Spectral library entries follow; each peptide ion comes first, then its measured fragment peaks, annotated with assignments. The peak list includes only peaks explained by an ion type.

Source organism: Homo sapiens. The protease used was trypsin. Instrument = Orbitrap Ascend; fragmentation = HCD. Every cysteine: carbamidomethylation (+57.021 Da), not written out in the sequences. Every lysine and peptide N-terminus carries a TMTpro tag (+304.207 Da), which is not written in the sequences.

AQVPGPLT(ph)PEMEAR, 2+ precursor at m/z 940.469
BEGIN PEAKS
- 175.119 | 68 "y1"
- 246.156 | 109 "y2"
- 305.214 | 29 "whole tag"
- 348.256 | 40 "a1"
- 375.199 | 25 "y3"
- 376.251 | 158 "b1"
- 476.315 | 34 "a2"
- 504.311 | 385 "b2"
- 506.239 | 81 "y4"
- 575.384 | 130 "a3"
- 603.379 | 518 "b3"
- 732.334 | 625 "y6"
- 757.453 | 53 "b5"
- 815.371 | 58 "y7-H3PO4"
- 891.480 | 1000 "precursor-H3PO4++"
- 967.590 | 35 "b7"
- 1025.508 | 41 "y9-H3PO4"
- 1050.627 | 168 "b8-H3PO4"
- 1082.529 | 40 "y10-H3PO4"
- 1179.582 | 593 "y11-H3PO4"
- 1277.560 | 90 "y11"
- 1278.656 | 60 "y12-H3PO4"
- 1406.711 | 47 "y13-H3PO4"
END PEAKS
P(correct): 99%

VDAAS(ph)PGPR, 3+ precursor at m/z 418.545
BEGIN PEAKS
- 158.092 | 41 "y1-NH3"
- 175.119 | 143 "y1"
- 213.626 | 208 "y4++"
- 248.137 | 146 "y5-H3PO4++"
- 255.145 | 91 "y2-NH3"
- 272.171 | 203 "y2"
- 283.655 | 88 "y6-H3PO4++"
- 305.214 | 195 "whole tag"
- 312.165 | 50 "y3-NH3"
- 329.193 | 500 "y3"
- 376.288 | 107 "a1"
- 385.886 | 50 "precursor-H3PO4+++"
- 404.283 | 375 "b1"
- 409.218 | 50 "y4-NH3"
- 426.245 | 484 "y4"
- 495.267 | 136 "y5-H3PO4"
- 519.310 | 1000 "b2"
- 562.353 | 58 "a3"
- 566.304 | 410 "y6-H3PO4"
- 590.347 | 417 "b3"
- 637.341 | 163 "y7-H3PO4"
- 661.384 | 59 "b4"
- 730.406 | 92 "b5-H3PO4"
- 752.367 | 145 "y8-H3PO4"
END PEAKS
P(correct): 99%

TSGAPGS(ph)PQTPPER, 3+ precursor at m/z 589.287
BEGIN PEAKS
- 175.119 | 127 "y1"
- 226.118 | 72 "int PQ"
- 249.637 | 78 "y4++"
- 322.079 | 58 "int PGS(ph)"
- 401.214 | 83 "y3"
- 403.711 | 31 "y7-H2O++"
- 406.262 | 45 "b1"
- 412.716 | 69 "y7++"
- 447.227 | 267 "y8-H3PO4++"
- 481.240 | 44 "y4-NH3"
- 493.295 | 32 "b2"
- 498.267 | 536 "y4"
- 524.264 | 75 "y10-H3PO4++"
- 550.316 | 323 "b3"
- 573.253 | 51 "y10++"
- 593.358 | 284 "a4"
- 599.314 | 376 "y5"
- 621.353 | 1000 "b4"
- 709.363 | 32 "y6-H2O"
- 710.346 | 62 "y6-NH3"
- 727.373 | 140 "y6"
- 824.425 | 153 "y7"
- 844.448 | 139 "b7-H3PO4"
- 950.468 | 136 "y9-H3PO4"
- 1047.521 | 118 "y10-H3PO4"
END PEAKS
P(correct): 99%

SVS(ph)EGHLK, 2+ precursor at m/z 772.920
BEGIN PEAKS
- 305.213 | 18 "whole tag"
- 392.246 | 26 "b1"
- 451.319 | 63 "y1"
- 491.314 | 20 "b2"
- 560.336 | 22 "b3-H3PO4"
- 564.403 | 39 "y2"
- 689.378 | 22 "b4-H3PO4"
- 701.462 | 20 "y3"
- 723.931 | 1000 "precursor-H3PO4++"
- 746.400 | 14 "b5-H3PO4"
- 758.483 | 36 "y4"
- 763.914 | 17 "precursor-H2O++"
- 883.458 | 46 "b6-H3PO4"
- 887.525 | 18 "y5"
- 956.547 | 27 "y6-H3PO4"
- 996.542 | 32 "b7-H3PO4"
- 1055.618 | 20 "y7-H3PO4"
END PEAKS
P(correct): 99%

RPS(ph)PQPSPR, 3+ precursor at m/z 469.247
BEGIN PEAKS
- 175.119 | 56 "y1"
- 226.119 | 27 "int PQ"
- 231.161 | 94 "b1++"
- 255.145 | 105 "y2-NH3"
- 272.172 | 43 "y2"
- 279.688 | 47 "b2++"
- 314.199 | 577 "b3-H3PO4++"
- 362.725 | 36 "b4-H3PO4++"
- 426.755 | 55 "b5-H3PO4++"
- 436.588 | 1000 "precursor-H3PO4+++"
- 439.230 | 30 "y4-NH3"
- 456.257 | 258 "y4"
- 475.743 | 56 "b5++"
- 518.797 | 53 "b7-H3PO4++"
- 681.368 | 447 "y6"
- 847.442 | 125 "y8-H3PO4"
END PEAKS
P(correct): 99%